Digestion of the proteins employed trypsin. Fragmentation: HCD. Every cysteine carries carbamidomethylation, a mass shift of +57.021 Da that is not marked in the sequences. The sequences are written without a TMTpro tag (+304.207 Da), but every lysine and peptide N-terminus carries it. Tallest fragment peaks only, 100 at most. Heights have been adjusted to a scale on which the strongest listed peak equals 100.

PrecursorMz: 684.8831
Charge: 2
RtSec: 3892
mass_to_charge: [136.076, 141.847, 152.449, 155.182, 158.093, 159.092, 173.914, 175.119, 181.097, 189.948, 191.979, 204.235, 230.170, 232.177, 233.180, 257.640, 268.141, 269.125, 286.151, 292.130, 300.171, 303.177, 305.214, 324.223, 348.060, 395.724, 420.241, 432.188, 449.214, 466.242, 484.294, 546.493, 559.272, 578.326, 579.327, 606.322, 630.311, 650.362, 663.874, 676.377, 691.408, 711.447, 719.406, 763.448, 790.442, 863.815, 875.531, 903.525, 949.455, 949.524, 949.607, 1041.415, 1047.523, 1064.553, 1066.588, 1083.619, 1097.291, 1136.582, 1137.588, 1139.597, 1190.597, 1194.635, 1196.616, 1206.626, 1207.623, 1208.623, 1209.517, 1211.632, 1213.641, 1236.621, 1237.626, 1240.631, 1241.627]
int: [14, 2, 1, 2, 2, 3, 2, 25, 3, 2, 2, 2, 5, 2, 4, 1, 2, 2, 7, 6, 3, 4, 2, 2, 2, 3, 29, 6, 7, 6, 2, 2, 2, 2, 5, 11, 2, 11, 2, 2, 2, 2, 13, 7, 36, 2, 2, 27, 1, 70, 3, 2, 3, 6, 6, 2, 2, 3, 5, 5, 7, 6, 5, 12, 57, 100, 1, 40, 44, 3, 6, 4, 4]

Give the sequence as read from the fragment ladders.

Precursor m/z 684.8831, charge 2+, neutral mass 1367.752 Da.

y ladder, starting at 19.018 for water plus a proton, read from the C-terminus:
y1 175.119: +156.101 = R
y2 303.177: +128.058 = Q
y3 466.242: +163.065 = Y
y4 579.327: +113.085 = L/I
y5 650.362: +71.035 = A
y6 763.448: +113.086 = L/I
y7 949.524: +186.076 = W
Last y ion to MH+: 419.23 = D with the terminal +304.21

Beginning at a proton (1.007), read the b ions from the N-terminus:
b1 420.241: +419.234 = D with the terminal +304.21
b2 606.322: +186.081 = W
b3 719.406: +113.084 = L/I
b4 790.442: +71.036 = A
b5 903.525: +113.083 = L/I
b6 1066.588: +163.063 = Y
Last b ion to whole peptide (MH+, less water): 284.16 = possibly Q + R (order not shown)

Sequence matched: DWIAIYQR (theoretical mass 1367.752 Da). The masses do not tell L from I, so that choice is not read from the ladders.

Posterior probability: 0.99
Ion assignments: 136.076 Imm-Y, 158.093 y(1)-NH3+, 159.092 Imm-W, 175.119 y(1)+, 286.151 y(2)-NH3+, 292.130 internal YQ, 300.171 internal WI, 303.177 y(2)+, 305.214 whole tag, 420.241 b(1)+, 449.214 y(3)-NH3+, 466.242 y(3)+, 484.294 internal WIAI, 578.326 a(2)+, 579.327 y(4)+, 606.322 b(2)+, 650.362 y(5)+, 691.408 a(3)+, 719.406 b(3)+, 763.448 y(6)+, 790.442 b(4)+, 875.531 a(5)+, 903.525 b(5)+, 949.524 y(7)+, 1066.588 b(6)+